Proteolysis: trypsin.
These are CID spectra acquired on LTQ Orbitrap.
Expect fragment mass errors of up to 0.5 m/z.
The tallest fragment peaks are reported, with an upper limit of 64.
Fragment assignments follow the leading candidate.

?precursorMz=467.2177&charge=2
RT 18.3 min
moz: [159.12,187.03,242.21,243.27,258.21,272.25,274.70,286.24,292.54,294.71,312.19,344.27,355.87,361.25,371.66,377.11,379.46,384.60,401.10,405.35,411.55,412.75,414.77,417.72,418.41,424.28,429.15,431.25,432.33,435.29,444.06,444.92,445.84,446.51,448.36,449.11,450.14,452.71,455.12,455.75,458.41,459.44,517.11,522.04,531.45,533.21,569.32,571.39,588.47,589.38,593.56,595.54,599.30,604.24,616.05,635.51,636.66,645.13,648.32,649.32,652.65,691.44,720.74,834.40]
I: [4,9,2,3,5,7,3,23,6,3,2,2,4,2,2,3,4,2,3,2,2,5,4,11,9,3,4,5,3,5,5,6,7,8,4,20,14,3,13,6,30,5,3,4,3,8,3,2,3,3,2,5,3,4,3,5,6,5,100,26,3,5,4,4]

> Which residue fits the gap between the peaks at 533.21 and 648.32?
The separation is 115.11, consistent with aspartate (D) at residue mass 115.03.

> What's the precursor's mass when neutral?
Mass (neutral) 932.421 Da, computed as (m/z − 1.00728) × 2.

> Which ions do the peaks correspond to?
[(272.25, "y2"), (533.21, "y4"), (648.32, "y5"), (834.40, "y6"), (417.72, "y6^2"), (286.24, "b2"), (258.21, "a2"), (458.41, "prec-H2O^2"), (159.12, "Imm-W"), (649.32, "y5 iso1")]

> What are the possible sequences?
VWDNM(ox)PR, good

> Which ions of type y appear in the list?
y2, y4, y5 and y6.

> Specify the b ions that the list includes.
b2.

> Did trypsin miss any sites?
There are none.

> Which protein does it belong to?
Eukaryotic translation initiation factor 3 subunit 8, putative (Tb10.6k15.2220, Q38AD5), residues 582 to 588.